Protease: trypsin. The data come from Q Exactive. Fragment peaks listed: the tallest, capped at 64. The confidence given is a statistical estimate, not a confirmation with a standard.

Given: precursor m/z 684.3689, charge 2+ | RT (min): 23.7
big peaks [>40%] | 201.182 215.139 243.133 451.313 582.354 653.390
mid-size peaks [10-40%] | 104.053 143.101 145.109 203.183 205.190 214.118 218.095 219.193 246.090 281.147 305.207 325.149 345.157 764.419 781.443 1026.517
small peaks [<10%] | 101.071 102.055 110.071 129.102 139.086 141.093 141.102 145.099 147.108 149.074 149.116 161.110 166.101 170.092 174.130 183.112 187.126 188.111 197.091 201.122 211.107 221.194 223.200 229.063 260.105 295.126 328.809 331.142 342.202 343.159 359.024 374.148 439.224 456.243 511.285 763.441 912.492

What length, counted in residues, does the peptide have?
9 residues.

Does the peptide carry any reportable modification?
Modified: yes (an iTRAQ 8-plex tag on K9).

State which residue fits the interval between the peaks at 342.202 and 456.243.
The gap is 114.041, which matches asparagine (N), residue mass 114.043.

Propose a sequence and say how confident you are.
LEVNMQAMK(itraq8)
Reliability: firm

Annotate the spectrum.
101.071 = imm(Q), 102.055 = imm(E), 104.053 = imm(M), 214.118 = int(VN), 215.139 = a2, 218.095 = int(NM-CO), 243.133 = b2, 246.090 = int(NM), 260.105 = int(MQ), 305.207 = tag ion, 325.149 = int(EVN-H2O), 331.142 = int(MQA), 342.202 = b3, 343.159 = int(EVN), 345.157 = int(VNM), 374.148 = int(NMQ), 439.224 = b4-NH3, 451.313 = y1, 456.243 = b4, 582.354 = y2, 653.390 = y3, 763.441 = y4-H2O, 764.419 = y4-NH3, 781.443 = y4, 912.492 = y5, 1026.517 = y6